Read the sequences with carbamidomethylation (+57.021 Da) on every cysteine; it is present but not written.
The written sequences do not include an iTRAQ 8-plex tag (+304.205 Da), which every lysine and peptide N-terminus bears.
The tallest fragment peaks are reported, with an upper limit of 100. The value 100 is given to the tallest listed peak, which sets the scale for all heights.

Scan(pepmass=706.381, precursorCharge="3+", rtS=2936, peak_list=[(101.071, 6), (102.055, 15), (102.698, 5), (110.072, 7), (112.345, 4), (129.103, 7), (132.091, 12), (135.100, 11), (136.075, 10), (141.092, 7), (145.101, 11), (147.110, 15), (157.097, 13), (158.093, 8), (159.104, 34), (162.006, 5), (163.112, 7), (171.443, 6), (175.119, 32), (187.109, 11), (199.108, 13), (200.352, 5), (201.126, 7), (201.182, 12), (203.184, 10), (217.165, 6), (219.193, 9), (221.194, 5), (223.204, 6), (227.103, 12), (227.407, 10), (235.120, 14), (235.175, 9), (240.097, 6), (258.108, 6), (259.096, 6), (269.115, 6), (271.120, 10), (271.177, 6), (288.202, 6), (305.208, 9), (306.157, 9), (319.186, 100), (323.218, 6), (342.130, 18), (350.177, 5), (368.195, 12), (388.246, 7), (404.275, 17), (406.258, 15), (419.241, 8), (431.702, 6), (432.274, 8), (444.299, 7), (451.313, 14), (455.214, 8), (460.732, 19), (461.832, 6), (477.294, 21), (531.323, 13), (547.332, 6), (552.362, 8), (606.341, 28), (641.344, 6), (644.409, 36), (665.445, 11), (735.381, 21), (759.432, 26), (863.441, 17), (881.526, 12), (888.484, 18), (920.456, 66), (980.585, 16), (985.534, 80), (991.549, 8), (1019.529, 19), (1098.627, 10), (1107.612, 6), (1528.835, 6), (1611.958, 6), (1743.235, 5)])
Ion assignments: 175.119 [y1] | 288.202 [y2] | 444.299 [y4] | 531.323 [y5] | 644.409 [y6] | 759.432 [y7] | 888.484 [y8] | 985.534 [y9] | 1098.627 [y10] | 406.258 [b1] | 477.294 [b2] | 606.341 [b3] | 735.381 [b4] | 863.441 [b5] | 920.456 [b6] | 1019.529 [b7] | 158.093 [y1-NH3] | 271.177 [y2-NH3] | 342.130 [internal-PED] | 455.214 [internal-LPED] | 101.071 [immonium Q] | 102.055 [immonium E]
Rank 1: TAEEQGVLPEDLSGVIR
Confidence: 0.99
Also possible: none
Calculated mass: 2116.1319 Da
Explained intensity: 43%
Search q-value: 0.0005
Observed mass: 2116.121 Da
Order not fixed by the main ion series: G14-V15

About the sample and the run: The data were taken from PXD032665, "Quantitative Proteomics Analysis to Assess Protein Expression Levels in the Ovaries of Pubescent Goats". Organism: Capra hircus. Experimental condition: strain: Anhui white goat; material: ovary; itraq mix: prepubertal and pubertal ovaries. Enzyme used for proteolysis: trypsin. Mass spectrometer used: Q Exactive HF.